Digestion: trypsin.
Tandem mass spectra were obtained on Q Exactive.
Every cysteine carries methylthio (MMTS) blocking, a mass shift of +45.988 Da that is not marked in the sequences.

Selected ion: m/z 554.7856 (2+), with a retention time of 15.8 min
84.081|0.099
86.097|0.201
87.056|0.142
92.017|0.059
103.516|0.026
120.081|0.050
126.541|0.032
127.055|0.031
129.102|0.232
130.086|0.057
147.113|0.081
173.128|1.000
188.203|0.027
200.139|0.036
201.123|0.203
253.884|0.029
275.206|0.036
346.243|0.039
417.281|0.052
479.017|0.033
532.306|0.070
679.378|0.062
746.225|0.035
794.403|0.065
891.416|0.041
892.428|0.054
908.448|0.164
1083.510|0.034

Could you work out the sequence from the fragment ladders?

At charge 2+, a precursor m/z of 554.7856 gives a neutral mass of 1107.557 Da.

In the y series, reading runs from the C-terminus and begins at water plus a proton (19.018):
y1 147.113: +128.095 = K
y2 275.206: +128.093 = K
y3 346.243: +71.037 = A
y4 417.281: +71.038 = A
y5 532.306: +115.025 = D
y6 679.378: +147.072 = F
y7 794.403: +115.025 = D
y8 908.448: +114.045 = N
Whole peptide (MH+) minus the last y ion: 200.12 = a mass that would fit L/I + S, or T + V

Reading, N- to C-terminus: {200.12}NDFDAAKK (unresolved stretches are given as masses).

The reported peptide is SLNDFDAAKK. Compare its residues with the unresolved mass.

200.12 Da is SL, whose residues add up to 200.116.
The whole peptide comes to 1107.556 Da, against 1107.557 measured.

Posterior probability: 99%
Fragment assignments:
K-NH3 immonium 84.081
L/I immonium 86.097
N immonium 87.056
F immonium 120.081
y1-H2O 129.102
y1-NH3 130.086
y1 147.113
a2 173.128
int. AK 200.139
b2 201.123
y2 275.206
y3 346.243
y4 417.281
y5 532.306
y6 679.378
y7 794.403
y8-NH3 891.416
y8 908.448